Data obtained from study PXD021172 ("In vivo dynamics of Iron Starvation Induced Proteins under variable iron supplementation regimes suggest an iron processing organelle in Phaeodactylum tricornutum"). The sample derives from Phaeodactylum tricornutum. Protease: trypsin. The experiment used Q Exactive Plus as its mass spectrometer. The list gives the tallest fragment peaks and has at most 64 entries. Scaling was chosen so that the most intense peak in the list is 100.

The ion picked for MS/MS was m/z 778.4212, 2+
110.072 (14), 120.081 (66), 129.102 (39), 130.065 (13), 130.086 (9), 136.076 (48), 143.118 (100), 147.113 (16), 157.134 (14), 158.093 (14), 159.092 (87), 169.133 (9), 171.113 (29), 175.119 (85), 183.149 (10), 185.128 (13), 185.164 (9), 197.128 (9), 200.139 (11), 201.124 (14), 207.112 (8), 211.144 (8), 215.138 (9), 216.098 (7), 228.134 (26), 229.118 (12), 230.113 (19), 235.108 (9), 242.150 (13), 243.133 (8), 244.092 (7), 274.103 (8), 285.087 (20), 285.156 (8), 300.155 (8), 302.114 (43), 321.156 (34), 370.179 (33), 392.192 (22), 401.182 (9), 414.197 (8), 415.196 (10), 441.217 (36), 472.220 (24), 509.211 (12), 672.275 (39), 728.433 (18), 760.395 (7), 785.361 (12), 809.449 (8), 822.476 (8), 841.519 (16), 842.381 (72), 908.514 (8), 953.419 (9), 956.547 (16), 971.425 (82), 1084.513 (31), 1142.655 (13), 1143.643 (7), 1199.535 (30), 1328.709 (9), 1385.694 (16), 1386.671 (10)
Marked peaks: y_1 +R = 175.119 | y_6 = 728.433 | y_7 +L = 841.519 | y_8 +D = 956.547 | y_10 +SV = 1142.655 | y_12 +GE = 1328.709 | b_1 +(+57.02)-L = 171.113 | b_2 +G = 228.134 | b_3 +G = 285.156 | b_4 +E = 414.197 | y_1-NH3 = 158.093 | a_1 = 143.118 | a_2 = 200.139 | int. GGE = 244.092 | int. GES = 274.103
Suggested sequence: (+57.02)-LGGESVDLPLLTER
Certainty: 0.80
Runners-up: LGGE(+57.02)SVDLPLLTER, probability 0.05
The site of the modification is ambiguous.
Protein: ATP synthase gamma chain, chloroplastic (ATPC, Q41075) | Protein positions: 115-128 | Precursor neutral mass: 1554.828 Da